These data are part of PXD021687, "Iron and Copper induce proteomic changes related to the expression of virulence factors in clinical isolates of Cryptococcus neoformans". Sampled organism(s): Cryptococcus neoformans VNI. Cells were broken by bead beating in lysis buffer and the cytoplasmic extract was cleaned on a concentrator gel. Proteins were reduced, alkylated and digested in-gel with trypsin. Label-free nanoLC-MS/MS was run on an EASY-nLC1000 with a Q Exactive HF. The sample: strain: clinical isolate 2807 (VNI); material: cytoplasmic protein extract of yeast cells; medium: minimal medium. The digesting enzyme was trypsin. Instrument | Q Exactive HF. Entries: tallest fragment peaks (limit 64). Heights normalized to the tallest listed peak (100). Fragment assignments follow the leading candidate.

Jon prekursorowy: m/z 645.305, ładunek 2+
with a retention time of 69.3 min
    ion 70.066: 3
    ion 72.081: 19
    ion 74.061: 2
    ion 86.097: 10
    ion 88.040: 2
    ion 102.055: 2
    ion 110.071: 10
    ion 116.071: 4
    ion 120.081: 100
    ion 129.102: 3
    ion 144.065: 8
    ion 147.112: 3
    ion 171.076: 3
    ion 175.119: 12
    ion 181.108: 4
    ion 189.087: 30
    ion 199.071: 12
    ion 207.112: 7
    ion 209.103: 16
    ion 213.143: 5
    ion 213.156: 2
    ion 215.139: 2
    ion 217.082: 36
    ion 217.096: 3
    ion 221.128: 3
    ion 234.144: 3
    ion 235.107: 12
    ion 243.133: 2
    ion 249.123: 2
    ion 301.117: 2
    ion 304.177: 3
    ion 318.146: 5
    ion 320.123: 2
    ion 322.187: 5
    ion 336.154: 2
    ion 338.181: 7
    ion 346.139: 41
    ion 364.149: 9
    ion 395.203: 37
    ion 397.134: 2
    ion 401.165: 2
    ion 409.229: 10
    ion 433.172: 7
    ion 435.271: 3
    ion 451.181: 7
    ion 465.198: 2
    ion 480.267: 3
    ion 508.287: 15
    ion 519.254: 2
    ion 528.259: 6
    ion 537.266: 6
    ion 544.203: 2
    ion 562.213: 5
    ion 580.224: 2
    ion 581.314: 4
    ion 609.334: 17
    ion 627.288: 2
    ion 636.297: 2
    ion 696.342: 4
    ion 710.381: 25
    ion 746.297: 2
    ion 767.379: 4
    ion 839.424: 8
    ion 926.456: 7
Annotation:
175.119 → y1
338.181 → y2
395.203 → y3
508.287 → y4
609.334 → y5
710.381 → y6
839.424 → y7
926.456 → y8
537.266 → y9++
217.082 → b2
364.149 → b3
451.181 → b4
580.224 → b5
528.259 → y9-H2O++
199.071 → b2-H2O
346.139 → b3-H2O
433.172 → b4-H2O
562.213 → b5-H2O
88.040 → a1
189.087 → a2
336.154 → a3
636.297 → p-H2O++
207.112 → int(FS-CO)
215.139 → int(TI)
217.096 → int(FS-H2O)
221.128 → int(TF-CO)
235.107 → int(FS)
249.123 → int(TF)
465.198 → int(TFSE)
74.061 → imm T
86.097 → imm L/I
102.055 → imm E
120.081 → imm F
Possible identities:
1) DTFSETTIGYR - 99%
PTMs: none
Theoretical neutral mass: 1288.5935 Da
Share of listed intensity explained: 76%
Bond coverage: 9 of 10
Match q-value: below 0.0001
Source protein: Glycerol-3-phosphate dehydrogenase [NAD(+)] (CNAG_00121, J9VD92)
Residues: 161-171
Taxon: Cryptococcus neoformans
Order not fixed by the main ion series: D1-T2